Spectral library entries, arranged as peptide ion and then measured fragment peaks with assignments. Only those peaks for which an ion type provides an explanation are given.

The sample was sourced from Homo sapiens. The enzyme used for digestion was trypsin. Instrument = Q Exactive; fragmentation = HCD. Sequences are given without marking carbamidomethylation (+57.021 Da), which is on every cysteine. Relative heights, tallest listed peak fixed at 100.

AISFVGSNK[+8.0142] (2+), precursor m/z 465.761
120.0810 9 immonium F
137.1169 12 y1-H2O
157.1340 100 a2
185.1292 21 b2
207.1138 11 y4(2+)
235.1090 6 internal SF
252.1451 4 y2-NH3
254.1497 4 b3-H2O
269.1703 11 y2
272.1612 6 b3
356.2014 10 y3
395.2159 4 y4-H2O
413.2255 26 y4
512.2938 26 y5
659.3594 11 y6
728.3849 4 y7-H2O
729.3588 4 y7-NH3
746.3931 65 y7
Estimated probability: 0.99

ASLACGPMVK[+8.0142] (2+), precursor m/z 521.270
127.0871 3 internal GP-CO
131.0820 23 a2
133.0436 8 immonium C(cam)
137.1169 5 y1-H2O
141.0663 5 b2-H2O
155.0820 3 internal GP
155.1277 14 y1
157.1340 14 internal LA-CO
159.0768 21 b2
173.1290 24 internal SL-CO
185.1287 10 internal LA
201.1238 11 internal SL
218.0606 2 internal CG
229.1002 5 internal PM
232.0751 3 internal AC
254.1508 48 b3-H2O
254.1936 10 y2
272.1612 15 b3
286.1226 10 internal GPM
315.1115 7 internal CGP
315.2032 4 a4
328.1695 4 internal PMV
343.1995 6 b4
345.1607 2 internal LAC
350.1745 6 y6(2+)
385.1906 6 internal GPMV
385.2385 2 y3
442.2367 3 y8(2+)
446.1541 9 internal CGPM
482.2911 15 y4
539.3122 44 y5
682.3212 5 y6-NH3
699.3425 77 y6
770.3795 100 y7
883.4634 20 y8
970.4940 5 y9
Estimated probability: 0.99

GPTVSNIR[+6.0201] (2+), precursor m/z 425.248
127.0873 76 a2
155.0820 45 b2
181.1394 16 y1
256.1291 37 b3
408.2670 21 y3
495.3002 100 y4
594.3674 58 y5
695.4130 82 y6
Estimated probability: 0.99

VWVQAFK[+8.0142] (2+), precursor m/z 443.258
101.0714 5 immonium Q
120.0812 29 immonium F
137.1171 16 y1-H2O
155.1278 18 y1
159.0923 27 immonium W
219.1125 4 internal AF
228.1353 22 internal VQ
258.1608 54 a2
284.1846 3 y2-H2O
286.1548 36 b2
299.1716 31 internal VQA
302.1958 28 y2
347.1714 6 internal QAF
373.2334 37 y3
385.2120 11 y6-NH3(2+)
414.2162 10 internal WVQ
446.2444 5 internal VQAF
483.2801 8 y4-H2O
484.2681 18 y4-NH3
485.2530 12 internal WVQA
496.2513 5 b4-NH3
501.2897 21 y4
600.3610 100 y5
786.4408 44 y6
Estimated probability: 0.99

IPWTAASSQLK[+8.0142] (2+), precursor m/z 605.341
101.0713 6 immonium Q
137.1160 8 y1-H2O
155.1275 14 y1
159.0920 33 immonium W
183.1495 27 a2
211.1443 23 b2
214.1560 4 internal QL-CO
242.1505 21 internal QL
256.1455 32 internal PW-CO
260.1405 4 internal WT-CO
268.2107 7 y2
284.1397 49 internal PW
288.1336 3 internal WT
379.2446 5 y3-NH3
385.1859 12 internal PWT
397.2246 5 b3
456.2243 5 internal PWTA
483.2998 8 y4
491.7588 6 y9-NH3(2+)
498.2732 4 b4
539.7927 35 y10-H2O(2+)
548.7985 55 y10(2+)
570.3356 16 y5
641.3741 25 y6
712.4084 39 y7
795.4389 5 y8-H2O
813.4570 100 y8
981.5182 5 y9-H2O
982.5015 3 y9-NH3
999.5364 58 y9
1096.5900 12 y10
Estimated probability: 0.99

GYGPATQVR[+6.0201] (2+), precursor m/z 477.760
127.0872 35 internal GP-CO
136.0758 54 immonium Y
155.0818 25 internal GP
181.1395 15 y1
193.0978 100 a2
221.0925 27 b2
280.2072 10 y2
330.2039 10 y6-H2O(2+)
339.2068 50 y6(2+)
367.7167 15 y7(2+)
408.2673 10 y3
468.7527 15 parent-H2O(2+)
509.3151 50 y4
562.3433 11 y5-H2O
580.3531 55 y5
677.4081 46 y6
734.4265 73 y7
Estimated probability: 0.99